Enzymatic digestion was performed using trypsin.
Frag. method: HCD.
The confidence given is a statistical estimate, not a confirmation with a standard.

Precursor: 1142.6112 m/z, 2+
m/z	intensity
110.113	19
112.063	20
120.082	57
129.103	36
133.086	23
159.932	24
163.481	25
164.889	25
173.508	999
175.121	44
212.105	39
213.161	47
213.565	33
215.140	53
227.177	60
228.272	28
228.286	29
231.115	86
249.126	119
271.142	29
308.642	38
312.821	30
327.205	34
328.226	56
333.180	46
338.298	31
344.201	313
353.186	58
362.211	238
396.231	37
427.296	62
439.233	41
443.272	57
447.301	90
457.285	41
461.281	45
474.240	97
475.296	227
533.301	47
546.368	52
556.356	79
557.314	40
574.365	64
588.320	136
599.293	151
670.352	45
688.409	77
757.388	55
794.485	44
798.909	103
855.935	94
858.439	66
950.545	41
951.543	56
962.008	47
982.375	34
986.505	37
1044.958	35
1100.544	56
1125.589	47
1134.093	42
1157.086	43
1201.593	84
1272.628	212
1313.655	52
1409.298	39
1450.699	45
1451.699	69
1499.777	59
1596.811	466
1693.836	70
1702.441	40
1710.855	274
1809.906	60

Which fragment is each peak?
[(333.180, "y3+ +ADK"), (533.301, "y5+ +SL"), (670.352, "y6+ +H"), (757.388, "y7+ +S"), (858.439, "y8+ +T"), (986.505, "y9+ +Q"), (1100.544, "y10+ +N"), (1201.593, "y11+ +T"), (1272.628, "y12+ +A"), (1596.811, "y15+ +PNI"), (798.909, "y15++"), (1710.855, "y16+ +N"), (855.935, "y16++"), (962.008, "y18++ +LV"), (249.126, "b2+ +FT"), (362.211, "b3+ +I"), (475.296, "b4+ +L"), (574.365, "b5+ +V"), (688.409, "b6+ +N"), (129.103, "y1-H2O+"), (1693.836, "y16-NH3+"), (231.115, "b2-H2O+"), (344.201, "b3-H2O+"), (457.285, "b4-H2O+"), (556.356, "b5-H2O+"), (447.301, "a4+"), (546.368, "a5+"), (1134.093, "parent-NH3++"), (212.105, "internal NP"), (213.161, "internal LV"), (215.140, "internal TI"), (227.177, "internal IL"), (327.205, "internal LVN"), (328.226, "internal TIL"), (396.231, "internal PNIA"), (427.296, "internal TILV"), (439.233, "internal NPNI"), (120.082, "immonium F")]

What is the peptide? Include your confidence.
FTILVNPNIATNQTSHSLADK - secure, 99%

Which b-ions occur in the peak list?
b2, b3, b4, b5 and b6.

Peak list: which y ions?
y3, y5, y6, y7, y8, y9, y10, y11, y12, y15, y16 and y18.